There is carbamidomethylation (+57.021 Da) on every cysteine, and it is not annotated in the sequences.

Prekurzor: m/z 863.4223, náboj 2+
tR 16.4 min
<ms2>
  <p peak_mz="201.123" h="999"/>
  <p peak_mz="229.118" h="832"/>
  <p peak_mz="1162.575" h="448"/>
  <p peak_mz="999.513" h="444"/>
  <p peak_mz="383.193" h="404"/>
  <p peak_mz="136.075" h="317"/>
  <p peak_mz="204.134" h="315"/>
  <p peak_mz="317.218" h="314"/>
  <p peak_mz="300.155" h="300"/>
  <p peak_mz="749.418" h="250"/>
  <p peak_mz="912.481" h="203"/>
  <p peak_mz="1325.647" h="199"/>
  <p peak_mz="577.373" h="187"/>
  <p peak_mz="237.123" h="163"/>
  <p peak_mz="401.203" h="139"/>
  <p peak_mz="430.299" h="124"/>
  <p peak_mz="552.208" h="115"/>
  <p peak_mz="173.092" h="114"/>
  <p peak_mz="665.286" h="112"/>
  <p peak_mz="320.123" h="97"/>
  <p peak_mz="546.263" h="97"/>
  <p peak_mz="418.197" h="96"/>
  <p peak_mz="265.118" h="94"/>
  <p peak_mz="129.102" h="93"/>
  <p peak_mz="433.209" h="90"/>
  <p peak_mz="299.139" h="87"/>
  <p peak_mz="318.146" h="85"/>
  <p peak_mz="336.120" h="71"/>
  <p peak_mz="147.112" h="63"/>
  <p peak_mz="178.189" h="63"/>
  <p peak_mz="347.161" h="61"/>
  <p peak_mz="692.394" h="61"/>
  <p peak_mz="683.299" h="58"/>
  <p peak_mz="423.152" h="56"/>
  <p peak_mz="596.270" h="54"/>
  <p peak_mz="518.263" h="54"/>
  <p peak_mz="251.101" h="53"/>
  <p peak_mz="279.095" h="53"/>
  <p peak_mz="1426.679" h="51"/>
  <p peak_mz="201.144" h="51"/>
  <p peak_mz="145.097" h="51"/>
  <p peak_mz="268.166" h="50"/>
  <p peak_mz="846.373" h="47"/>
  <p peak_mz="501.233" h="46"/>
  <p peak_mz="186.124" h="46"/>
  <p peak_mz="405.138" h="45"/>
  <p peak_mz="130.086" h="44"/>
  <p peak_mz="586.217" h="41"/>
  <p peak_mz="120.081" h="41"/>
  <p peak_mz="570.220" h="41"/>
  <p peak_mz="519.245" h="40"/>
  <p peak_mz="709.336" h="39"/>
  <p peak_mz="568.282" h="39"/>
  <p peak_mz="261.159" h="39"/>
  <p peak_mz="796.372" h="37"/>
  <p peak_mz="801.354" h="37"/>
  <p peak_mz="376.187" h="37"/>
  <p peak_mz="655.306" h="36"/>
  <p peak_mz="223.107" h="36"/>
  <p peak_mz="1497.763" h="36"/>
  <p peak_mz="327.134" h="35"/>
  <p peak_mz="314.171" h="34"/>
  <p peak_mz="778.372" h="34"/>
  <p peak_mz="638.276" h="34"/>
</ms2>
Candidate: DLATYYSYGDFLLGK [secure, 99%]
Modified residues: none; Chemical formula: C82H116N16O25; Theoretical neutral mass: 1724.8298 Da; Explained intensity: 82%; Cleavages seen: 13 of 14; Measured neutral mass: 1724.830 Da
Labelled peaks:
147.112 → y1
204.134 → y2
317.218 → y3
430.299 → y4
577.373 → y5
692.394 → y6
749.418 → y7
912.481 → y8
999.513 → y9
1162.575 → y10
1325.647 → y11
1426.679 → y12
229.118 → b2
300.155 → b3
401.203 → b4
129.102 → y1-H2O
130.086 → y1-NH3
186.124 → y2-H2O
383.193 → b4-H2O
201.123 → a2
145.097 → int AT-CO
173.092 → int AT
223.107 → int YS-CO
237.123 → int TY-CO
251.101 → int YS
261.159 → int FL
265.118 → int TY
299.139 → int YY-CO
320.123 → int GDF
327.134 → int YY
336.120 → int YGD
376.187 → int DFL
423.152 → int SYGD
433.209 → int GDFL
120.081 → immonium F
136.075 → immonium Y

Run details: The proteins had been digested by trypsin. Instrument = Orbitrap Fusion Lumos.